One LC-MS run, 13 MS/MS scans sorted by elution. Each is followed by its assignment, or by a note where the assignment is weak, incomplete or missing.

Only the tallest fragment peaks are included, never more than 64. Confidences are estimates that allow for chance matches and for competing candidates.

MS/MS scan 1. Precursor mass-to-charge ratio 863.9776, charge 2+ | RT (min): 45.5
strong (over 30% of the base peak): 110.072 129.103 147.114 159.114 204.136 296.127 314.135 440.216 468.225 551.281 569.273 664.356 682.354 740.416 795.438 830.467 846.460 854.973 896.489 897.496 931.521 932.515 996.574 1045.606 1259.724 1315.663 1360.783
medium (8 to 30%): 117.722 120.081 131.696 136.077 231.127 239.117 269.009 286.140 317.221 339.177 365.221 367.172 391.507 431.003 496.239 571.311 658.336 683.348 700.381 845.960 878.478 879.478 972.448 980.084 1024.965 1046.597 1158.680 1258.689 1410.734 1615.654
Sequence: TGAHTTLITPSLTDIGK as its M+1 isotope (very strong, 99%)
Mods: none | Intensity explained: 45% | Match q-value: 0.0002 | Neutral mass: 1725.941 Da (M+1 peak) | Stretches of unproven order: T1-H4, P10-D14
Assignments:
- H immonium, 110.072
- y1-H2O, 129.103
- y1, 147.114
- y2, 204.136
- TPS internal, 286.140
- y3, 317.221
- a4, 339.177
- b4, 367.172
- b5, 468.225
- b6, 569.273
- b7-H2O, 664.356
- b7, 682.354
- y14-NH3 2+, 740.416
- b8, 795.438
- y8, 830.467
- precursor-NH3 2+, 854.973
- b9-H2O, 878.478
- b9-H2O isotope, 879.478
- b9, 896.489
- b9 isotope, 897.496
- y9, 931.521

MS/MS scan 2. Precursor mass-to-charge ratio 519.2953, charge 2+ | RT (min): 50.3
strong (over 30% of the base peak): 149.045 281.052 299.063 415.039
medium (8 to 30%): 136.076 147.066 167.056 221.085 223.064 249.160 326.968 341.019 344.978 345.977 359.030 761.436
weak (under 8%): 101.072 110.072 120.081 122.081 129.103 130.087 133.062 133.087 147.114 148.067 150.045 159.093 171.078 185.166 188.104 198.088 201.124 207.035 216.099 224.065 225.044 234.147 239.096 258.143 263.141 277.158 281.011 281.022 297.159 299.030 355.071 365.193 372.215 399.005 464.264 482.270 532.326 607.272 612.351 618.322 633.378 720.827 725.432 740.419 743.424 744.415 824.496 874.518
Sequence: YLQTIRPF (strong, 85%)
Mods: none | Intensity explained: 12% | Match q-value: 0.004 | Neutral mass: 1036.576 Da | Stretches of unproven order: I5-R6, P7-F8
Assignments:
- Q immonium, 101.072
- F immonium, 120.081
- Y immonium, 136.076
- a2, 249.160
- y2, 263.141
- b2, 277.158
- y6-H2O 2+, 372.215
- y4, 532.326
- y5, 633.378
- y6-H2O, 743.424
- y6-NH3, 744.415
- y6, 761.436
- y7, 874.518

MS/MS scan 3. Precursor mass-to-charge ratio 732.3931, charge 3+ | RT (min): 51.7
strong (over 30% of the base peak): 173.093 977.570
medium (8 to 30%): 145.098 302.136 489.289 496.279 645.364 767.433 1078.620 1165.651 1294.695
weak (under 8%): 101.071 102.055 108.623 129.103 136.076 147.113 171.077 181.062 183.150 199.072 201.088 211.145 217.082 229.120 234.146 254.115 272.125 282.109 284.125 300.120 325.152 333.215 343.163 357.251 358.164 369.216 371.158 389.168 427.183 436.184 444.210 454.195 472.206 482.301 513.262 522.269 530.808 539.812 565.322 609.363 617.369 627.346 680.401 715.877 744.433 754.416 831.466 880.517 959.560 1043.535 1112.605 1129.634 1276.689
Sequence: QSTRPYPVNVEAVYYAPLK (weak, 50%)
Neutral mass: 2194.157 Da
Assignments:
- a1, 101.071
- E immonium, 102.055
- y1-H2O, 129.103
- Y immonium, 136.076
- y1, 147.113
- b2-NH3, 199.072
- b3-NH3, 300.120
- y3, 357.251
- b9-H2O 2+, 513.262
- b9 2+, 522.269
- y6, 754.416
- b9, 1043.535

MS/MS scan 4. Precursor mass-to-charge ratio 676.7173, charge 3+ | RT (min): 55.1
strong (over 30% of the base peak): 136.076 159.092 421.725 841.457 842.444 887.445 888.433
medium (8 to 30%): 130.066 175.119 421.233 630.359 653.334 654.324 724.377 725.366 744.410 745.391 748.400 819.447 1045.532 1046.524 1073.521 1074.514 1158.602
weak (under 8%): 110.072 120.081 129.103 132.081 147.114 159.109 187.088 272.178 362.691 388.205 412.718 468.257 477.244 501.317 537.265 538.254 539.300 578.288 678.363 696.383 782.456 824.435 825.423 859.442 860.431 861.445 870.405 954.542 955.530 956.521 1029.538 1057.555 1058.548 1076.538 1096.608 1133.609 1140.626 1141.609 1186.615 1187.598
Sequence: MKQPVVVIGSGLAGLTTSNR (moderate, 75%)
Neutral mass: 2027.130 Da
Assignments:
- y1, 175.119
- b3, 388.205
- y4, 477.244
- y5, 578.288
- y7, 748.400
- b7, 782.456
- y8, 819.447
- y11-H2O, 1058.548
- b11, 1096.608
- y12, 1133.609

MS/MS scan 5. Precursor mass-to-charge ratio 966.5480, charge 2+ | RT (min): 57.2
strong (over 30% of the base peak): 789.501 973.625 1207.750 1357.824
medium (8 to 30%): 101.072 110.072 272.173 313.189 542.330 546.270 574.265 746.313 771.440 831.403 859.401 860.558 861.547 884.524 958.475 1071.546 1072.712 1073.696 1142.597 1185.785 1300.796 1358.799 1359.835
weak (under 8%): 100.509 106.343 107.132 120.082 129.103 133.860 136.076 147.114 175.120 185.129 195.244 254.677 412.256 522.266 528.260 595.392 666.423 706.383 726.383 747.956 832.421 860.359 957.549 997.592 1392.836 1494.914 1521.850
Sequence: FSTTHGDIVLAPPPIIPR as its M+1 isotope (very strong, 99%)
Mods: none | Intensity explained: 52% | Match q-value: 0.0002 | Neutral mass: 1931.081 Da (M+1 peak) | Stretches of unproven order: F1-T4, P14-I16
Assignments:
- H immonium, 110.072
- F immonium, 120.082
- y1, 175.120
- LA internal, 185.129
- y2, 272.173
- a5, 546.270
- b5, 574.265
- y5, 595.392
- b7, 746.313
- y14 2+, 747.956
- y7, 789.501
- a8, 831.403
- b8, 859.401
- b9, 958.475
- y9, 973.625
- b10, 1071.546
- b11, 1142.597
- y11, 1185.785
- y12, 1300.796
- y13, 1357.824

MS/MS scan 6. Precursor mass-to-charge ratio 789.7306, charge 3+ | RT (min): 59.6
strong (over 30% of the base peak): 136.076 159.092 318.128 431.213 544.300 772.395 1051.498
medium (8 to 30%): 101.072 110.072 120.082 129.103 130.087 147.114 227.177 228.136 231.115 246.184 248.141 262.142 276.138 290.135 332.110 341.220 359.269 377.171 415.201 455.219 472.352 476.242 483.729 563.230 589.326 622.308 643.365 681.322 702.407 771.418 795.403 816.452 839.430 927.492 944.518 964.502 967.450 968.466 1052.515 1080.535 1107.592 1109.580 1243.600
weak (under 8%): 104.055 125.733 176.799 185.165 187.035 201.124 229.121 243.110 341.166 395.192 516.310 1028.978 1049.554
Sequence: QFQGTHLN(deam)GLYYQNLLVDDK (strong, 90%)
Mods: deamidation on N8 | Intensity explained: 45% | Neutral mass: 2366.170 Da | Stretches of unproven order: Q1-F2, Q3-Y11
Assignments:
- a1, 101.072
- H immonium, 110.072
- F immonium, 120.082
- y1-H2O, 129.103
- y1-NH3, 130.087
- Y immonium, 136.076
- y1, 147.114
- a2, 248.141
- y2, 262.142
- b2, 276.138
- b6-H2O 2+, 341.166
- NLL internal, 341.220
- y3, 377.171
- b8-H2O 2+, 455.219
- y4, 476.242
- b9-H2O 2+, 483.729
- y5, 589.326
- b11-NH3 2+, 622.308
- b6-H2O, 681.322
- y6, 702.407
- y7, 816.452
- y8-NH3, 927.492
- y8, 944.518
- b9-NH3, 967.450
- b10-NH3, 1080.535
- y9, 1107.592
- b11-NH3, 1243.600

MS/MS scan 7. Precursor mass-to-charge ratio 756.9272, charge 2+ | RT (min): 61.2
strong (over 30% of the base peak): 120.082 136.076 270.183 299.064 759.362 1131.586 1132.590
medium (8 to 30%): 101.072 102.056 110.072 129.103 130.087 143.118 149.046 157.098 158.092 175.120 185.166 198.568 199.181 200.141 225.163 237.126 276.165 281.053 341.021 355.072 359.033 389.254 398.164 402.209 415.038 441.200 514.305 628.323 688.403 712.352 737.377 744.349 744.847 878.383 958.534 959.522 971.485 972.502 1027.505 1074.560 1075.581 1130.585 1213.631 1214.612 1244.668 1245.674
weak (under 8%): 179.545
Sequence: VGIIGN(deam)GNVALDITR (moderate, 75%); alternatively VGIIGNGN(deam)VALDITR (very weak, 15%)
Neutral mass: 1511.840 Da
Assignments (best match):
- a2, 129.103
- b2, 157.098
- y1-NH3, 158.092
- y1, 175.120
- b3, 270.183
- y2, 276.165
- y3, 389.254
- y6, 688.403
- y9, 958.534
- y11, 1130.585

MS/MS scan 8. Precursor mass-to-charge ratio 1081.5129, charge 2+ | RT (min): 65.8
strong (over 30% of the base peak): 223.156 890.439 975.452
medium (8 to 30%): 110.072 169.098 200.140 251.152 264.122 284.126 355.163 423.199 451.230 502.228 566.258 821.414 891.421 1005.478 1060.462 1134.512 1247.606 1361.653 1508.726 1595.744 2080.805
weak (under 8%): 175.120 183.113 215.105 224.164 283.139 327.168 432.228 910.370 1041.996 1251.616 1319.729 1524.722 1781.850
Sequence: HIGDVDTGDTITDFLEQER as its M+1 isotope (strong, 90%)
Mods: none | Intensity explained: 21% | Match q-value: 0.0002 | Neutral mass: 2161.011 Da (M+1 peak) | Stretches of unproven order: H1-I2, G3-D4, V5-D6, T7-D9, T10-D13, F14-E16, Q17-E18
Assignments:
- H immonium, 110.072
- y1, 175.120
- a2, 223.156
- b2, 251.152
- b4, 423.199
- y3, 432.228
- y6, 821.414
- y10, 1251.616
- y13, 1524.722

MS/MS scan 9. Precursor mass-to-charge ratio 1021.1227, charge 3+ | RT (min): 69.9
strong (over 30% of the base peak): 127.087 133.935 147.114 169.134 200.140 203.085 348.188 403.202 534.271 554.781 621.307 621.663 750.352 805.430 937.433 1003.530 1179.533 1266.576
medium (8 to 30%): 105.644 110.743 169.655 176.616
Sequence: AMVTQYGM(ox)SDDVGPVNLSENWESWSNK as its M+1 isotope (strong, 85%)
Mods: oxidation on M8 | Intensity explained: 40% | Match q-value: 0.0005 | Neutral mass: 3060.346 Da (M+1 peak) | Stretches of unproven order: A1-M2, V3-T4, Q5-S18, E19-W21, S25-N26
Assignments:
- y1, 147.114
- b2, 203.085
- y3, 348.188
- b4, 403.202
- y4, 534.271
- y5, 621.307
- y6, 750.352
- y9, 1179.533

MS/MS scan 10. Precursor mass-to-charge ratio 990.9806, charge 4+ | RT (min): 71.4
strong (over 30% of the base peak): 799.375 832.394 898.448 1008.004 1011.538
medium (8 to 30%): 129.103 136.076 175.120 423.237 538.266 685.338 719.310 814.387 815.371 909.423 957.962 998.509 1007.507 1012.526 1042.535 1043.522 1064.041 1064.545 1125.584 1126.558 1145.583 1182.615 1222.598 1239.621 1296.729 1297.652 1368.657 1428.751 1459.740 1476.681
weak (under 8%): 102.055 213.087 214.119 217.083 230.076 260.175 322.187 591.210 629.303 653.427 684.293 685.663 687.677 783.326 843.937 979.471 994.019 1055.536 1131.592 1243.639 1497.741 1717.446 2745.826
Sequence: ESMENKLPLSLADKEN(deam)NVIYSSEENNLVNFDTFR (very weak, 35%); alternatively ESMENKLPLSLADKENN(deam)VIYSSEENNLVNFDTFR (very weak, 30%)
Positional isomers that this scan does not fully resolve.
Neutral mass: 3959.893 Da
Assignments (best match):
- a1, 102.055
- Y immonium, 136.076
- y1, 175.120
- NV internal, 214.119
- b2, 217.083
- N(deam)N internal, 230.076
- y2, 322.187
- y3, 423.237
- y4, 538.266
- b5, 591.210
- y5, 685.338
- b6, 719.310
- y6, 799.375
- b7-H2O, 814.387
- b7-NH3, 815.371
- b7, 832.394
- y7, 898.448
- y15-NH3 2+, 909.423
- b17 2+, 957.962
- b18-H2O 2+, 998.509
- b18 2+, 1007.507
- b18 2+ isotope, 1008.004
- y8, 1011.538
- b9, 1042.535
- b19-NH3 2+, 1055.536
- b19 2+, 1064.041
- b19 2+ isotope, 1064.545
- y9, 1125.584
- b20 2+, 1145.583
- y10-NH3, 1222.598
- y10, 1239.621
- y11, 1368.657

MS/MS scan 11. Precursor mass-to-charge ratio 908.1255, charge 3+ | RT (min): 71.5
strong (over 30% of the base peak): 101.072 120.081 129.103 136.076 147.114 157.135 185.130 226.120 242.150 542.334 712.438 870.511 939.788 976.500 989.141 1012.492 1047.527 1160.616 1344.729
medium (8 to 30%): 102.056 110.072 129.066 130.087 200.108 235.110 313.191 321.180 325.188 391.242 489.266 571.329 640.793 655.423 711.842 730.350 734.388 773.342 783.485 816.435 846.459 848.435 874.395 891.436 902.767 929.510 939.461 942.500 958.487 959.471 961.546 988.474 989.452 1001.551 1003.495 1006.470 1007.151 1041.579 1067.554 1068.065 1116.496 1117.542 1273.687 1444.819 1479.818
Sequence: LAGAEEW(ox)TQNYVALLAQNYHLSSK (moderate, 70%)
Neutral mass: 2721.355 Da
Assignments:
- Q immonium, 101.072
- E immonium, 102.056
- H immonium, 110.072
- AG internal, 129.066
- y1-H2O, 129.103
- y1-NH3, 130.087
- Y immonium, 136.076
- y1, 147.114
- a2, 157.135
- b2, 185.130
- b3, 242.150
- b4, 313.191
- y3, 321.180
- y5, 571.329
- y6, 734.388
- b7, 773.342
- y7, 848.435
- b8, 874.395
- y8-H2O, 958.487
- y8-NH3, 959.471
- y8, 976.500
- y9, 1047.527
- y18-H2O 2+, 1067.554
- b10, 1116.496
- y10, 1160.616
- y11, 1273.687
- y12, 1344.729

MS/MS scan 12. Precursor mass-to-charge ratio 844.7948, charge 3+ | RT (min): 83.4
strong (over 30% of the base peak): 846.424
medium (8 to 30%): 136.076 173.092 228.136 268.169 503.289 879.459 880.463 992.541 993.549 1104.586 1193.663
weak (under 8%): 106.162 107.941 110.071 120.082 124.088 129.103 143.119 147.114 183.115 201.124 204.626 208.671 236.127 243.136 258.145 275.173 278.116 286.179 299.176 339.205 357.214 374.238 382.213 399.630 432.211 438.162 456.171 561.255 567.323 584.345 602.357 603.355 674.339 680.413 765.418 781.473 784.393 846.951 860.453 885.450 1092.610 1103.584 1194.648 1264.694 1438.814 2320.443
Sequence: LNATLAITAVENGATVLN(deam)YVEVQK (strong, 95%)
Mods: deamidation on N18 | Intensity explained: 43% | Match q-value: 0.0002 | Neutral mass: 2531.363 Da | Stretches of unproven order: L1-N2, T4-A6, I7-G13
Assignments:
- y1-H2O, 129.103
- Y immonium, 136.076
- y1, 147.114
- b2, 228.136
- y4-H2O 2+, 243.136
- y2-NH3, 258.145
- ATL-H2O internal, 268.169
- y2, 275.173
- ATL internal, 286.179
- b3, 299.176
- y3-NH3, 357.214
- y3, 374.238
- b4-H2O, 382.213
- y7-NH3 2+, 432.211
- y4, 503.289
- b6-NH3, 567.323
- b6, 584.345
- y5, 602.357
- b7-NH3, 680.413
- y6, 765.418
- y7, 880.463
- y8, 993.549
- y9, 1092.610
- y10, 1193.663
- b12-NH3, 1194.648
- y11, 1264.694

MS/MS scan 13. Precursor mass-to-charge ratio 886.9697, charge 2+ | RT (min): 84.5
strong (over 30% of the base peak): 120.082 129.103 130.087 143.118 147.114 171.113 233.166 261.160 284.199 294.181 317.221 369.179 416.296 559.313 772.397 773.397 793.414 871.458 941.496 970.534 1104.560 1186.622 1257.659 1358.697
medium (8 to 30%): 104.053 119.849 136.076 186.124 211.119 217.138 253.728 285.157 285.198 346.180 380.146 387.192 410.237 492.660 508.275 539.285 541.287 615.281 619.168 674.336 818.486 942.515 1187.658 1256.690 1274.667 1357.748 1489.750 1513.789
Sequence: GILMTASQ(deam)VVTYDVFK (strong, 95%)
Mods: deamidation on Q8 | Intensity explained: 52% | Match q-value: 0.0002 | Neutral mass: 1771.925 Da | Stretches of unproven order: G1-I2, S7-Q8, T11-Y12, D13-V14
Assignments:
- M immonium, 104.053
- F immonium, 120.082
- y1-H2O, 129.103
- y1-NH3, 130.087
- Y immonium, 136.076
- a2, 143.118
- y1, 147.114
- b2, 171.113
- b3, 284.199
- y2, 294.181
- LMT internal, 346.180
- TYD internal, 380.146
- ASQ(deam)V internal, 387.192
- y4, 508.275
- y9-H2O 2+, 541.287
- y6, 772.397
- y14-NH3 2+, 793.414
- y7, 871.458
- y8, 970.534
- y10, 1186.622
- y11, 1257.659
- y12, 1358.697
- y13, 1489.750

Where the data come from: The sample was taken from Saccharomyces cerevisiae. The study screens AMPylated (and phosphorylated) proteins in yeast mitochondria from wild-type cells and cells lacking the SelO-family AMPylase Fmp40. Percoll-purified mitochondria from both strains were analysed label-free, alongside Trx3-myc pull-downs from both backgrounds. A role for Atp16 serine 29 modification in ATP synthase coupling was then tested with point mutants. Experimental condition: material: mitochondria; genotype: wild type; method: Orbitrap Exploris 480, DDA positive mode. The protease used was trypsin. Fragmentation: HCD.